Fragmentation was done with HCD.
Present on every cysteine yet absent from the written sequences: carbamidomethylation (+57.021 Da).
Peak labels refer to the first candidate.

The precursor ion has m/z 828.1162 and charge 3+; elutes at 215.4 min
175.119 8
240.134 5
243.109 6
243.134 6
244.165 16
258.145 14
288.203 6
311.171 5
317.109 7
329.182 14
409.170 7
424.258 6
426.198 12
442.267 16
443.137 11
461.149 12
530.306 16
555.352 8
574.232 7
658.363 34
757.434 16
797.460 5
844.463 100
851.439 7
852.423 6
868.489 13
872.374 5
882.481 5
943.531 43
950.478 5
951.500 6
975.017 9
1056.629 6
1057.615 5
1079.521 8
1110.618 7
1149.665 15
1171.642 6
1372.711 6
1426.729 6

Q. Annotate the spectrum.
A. y7 844.463 | y8 943.531 | y5 658.363 | y6 757.434 | b5 442.267 | y4 530.306 | b4 329.182 | b3 258.145 | b9 868.489 | y1 175.119 | b6 555.352 | b11 1110.618 | int SND 317.109 | y2 288.203 | y10 1171.642 | int LE 243.134 | y12 1372.711 | int NQ 243.109 | b5-H2O 424.258 | b14 1426.729 | b8 797.460 | b3-H2O 240.134 | b4-H2O 311.171

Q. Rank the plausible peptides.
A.
#1 SAVALLNQALESNDLVSVQNQLR | near certain, 99%